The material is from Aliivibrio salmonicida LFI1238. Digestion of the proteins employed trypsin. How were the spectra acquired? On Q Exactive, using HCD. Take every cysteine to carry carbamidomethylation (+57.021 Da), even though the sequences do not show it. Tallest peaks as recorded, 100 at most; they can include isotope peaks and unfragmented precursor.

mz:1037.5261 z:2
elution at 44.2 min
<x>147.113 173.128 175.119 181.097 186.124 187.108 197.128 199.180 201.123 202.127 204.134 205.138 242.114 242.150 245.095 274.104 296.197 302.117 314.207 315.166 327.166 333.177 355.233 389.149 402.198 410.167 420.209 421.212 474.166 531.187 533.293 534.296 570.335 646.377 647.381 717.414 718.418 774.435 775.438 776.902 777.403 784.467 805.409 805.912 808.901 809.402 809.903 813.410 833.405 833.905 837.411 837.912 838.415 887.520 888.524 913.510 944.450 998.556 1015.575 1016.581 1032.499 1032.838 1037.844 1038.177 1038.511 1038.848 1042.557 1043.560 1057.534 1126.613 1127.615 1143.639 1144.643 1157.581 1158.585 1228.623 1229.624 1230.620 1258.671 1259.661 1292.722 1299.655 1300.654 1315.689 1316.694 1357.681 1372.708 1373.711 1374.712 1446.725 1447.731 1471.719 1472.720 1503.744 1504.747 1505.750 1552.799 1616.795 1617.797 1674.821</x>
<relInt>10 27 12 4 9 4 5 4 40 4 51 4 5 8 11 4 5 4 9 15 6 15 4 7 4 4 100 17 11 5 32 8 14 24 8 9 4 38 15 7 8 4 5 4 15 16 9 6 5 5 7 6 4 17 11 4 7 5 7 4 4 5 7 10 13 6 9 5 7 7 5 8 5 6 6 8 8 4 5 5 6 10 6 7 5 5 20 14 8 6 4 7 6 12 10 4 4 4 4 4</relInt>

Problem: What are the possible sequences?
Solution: SLLSGPM(ox)GGDQQLGALISEGK, probability 99%

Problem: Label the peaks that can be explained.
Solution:
  147.113 y1
  204.134 y2
  333.177 y3
  420.209 y4
  533.293 y5
  646.377 y6
  717.414 y7
  774.435 y8
  887.520 y9
  1015.575 y10
  1143.639 y11
  1258.671 y12
  1315.689 y13
  1372.708 y14
  1616.795 y16
  808.901 y16++
  837.411 y17++
  201.123 b2
  314.207 b3
  186.124 y2-H2O
  187.108 y2-NH3
  315.166 y3-H2O
  402.198 y4-H2O
  998.556 y10-NH3
  1126.613 y11-NH3
  1552.799 y16-CH4SO
  776.902 y16-CH4SO++
  805.409 y17-CH4SO++
  296.197 b3-H2O
  173.128 a2
  242.114 internal SGP
  242.150 internal QL
  245.095 internal PM(ox)
  274.104 internal SEG
  302.117 internal GPM(ox)
  355.233 internal LGAL
  389.149 internal SGPM(ox)
  474.166 internal PM(ox)GGD
  202.127 b2 isotope
  205.138 y2 isotope
  421.212 y4 isotope
  534.296 y5 isotope
  647.381 y6 isotope
  718.418 y7 isotope
  775.438 y8 isotope
  777.403 y16-CH4SO++ isotope
  805.912 y17-CH4SO++ isotope
  809.402 y16++ isotope
  809.903 y16++ 2nd isotope
  837.912 y17++ isotope
  838.415 y17++ 2nd isotope
  888.524 y9 isotope
  1016.581 y10 isotope
  1127.615 y11-NH3 isotope
  1144.643 y11 isotope
  1316.694 y13 isotope
  1373.711 y14 isotope
  1374.712 y14 2nd isotope
  1617.797 y16 isotope

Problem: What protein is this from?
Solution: Methylglyoxal synthase (mgsA, B6EI79), residues 62 to 82.